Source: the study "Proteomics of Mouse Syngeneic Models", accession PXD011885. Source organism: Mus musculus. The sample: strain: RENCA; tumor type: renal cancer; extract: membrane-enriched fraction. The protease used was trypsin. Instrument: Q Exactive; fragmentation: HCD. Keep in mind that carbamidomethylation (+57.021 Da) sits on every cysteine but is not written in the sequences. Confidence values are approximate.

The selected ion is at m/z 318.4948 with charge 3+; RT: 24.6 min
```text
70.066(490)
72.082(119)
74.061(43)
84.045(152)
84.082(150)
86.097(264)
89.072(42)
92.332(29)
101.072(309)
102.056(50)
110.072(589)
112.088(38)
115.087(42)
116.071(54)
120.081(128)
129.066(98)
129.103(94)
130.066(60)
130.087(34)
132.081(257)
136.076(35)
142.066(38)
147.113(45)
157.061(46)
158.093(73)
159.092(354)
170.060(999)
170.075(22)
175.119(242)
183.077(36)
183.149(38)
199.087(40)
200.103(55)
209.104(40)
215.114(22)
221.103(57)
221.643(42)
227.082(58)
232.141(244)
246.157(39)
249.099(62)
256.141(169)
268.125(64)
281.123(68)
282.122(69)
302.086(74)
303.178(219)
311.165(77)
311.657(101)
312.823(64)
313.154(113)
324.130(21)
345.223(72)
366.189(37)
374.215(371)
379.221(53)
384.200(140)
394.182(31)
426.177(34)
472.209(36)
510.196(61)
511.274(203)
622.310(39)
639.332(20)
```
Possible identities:
* WGAQHAGAR | 0.99
Chemical formula: C41H60N16O11 | Calculated monoisotopic mass: 952.4627 Da | Error: -0.2 ppm | Explained intensity: 43% | Observed mass: 952.463 Da | Residues whose order the peaks leave open: G2-A3
Identified fragments:
110.07,immonium H
374.22,y4
159.09,immonium W
101.07,immonium Q
175.12,y1
303.18,y3
511.27,y5
256.14,y5++
84.05,immonium Q-NH3
384.20,y8++
311.66,y6-NH3++
158.09,y1-NH3
282.12,b5-NH3++
312.82,prec-NH3+++
200.10,int AGA
246.16,y2
622.31,y6-NH3
112.09,immonium R-NH3
426.18,b4-NH3
394.18,int GAQH
639.33,y6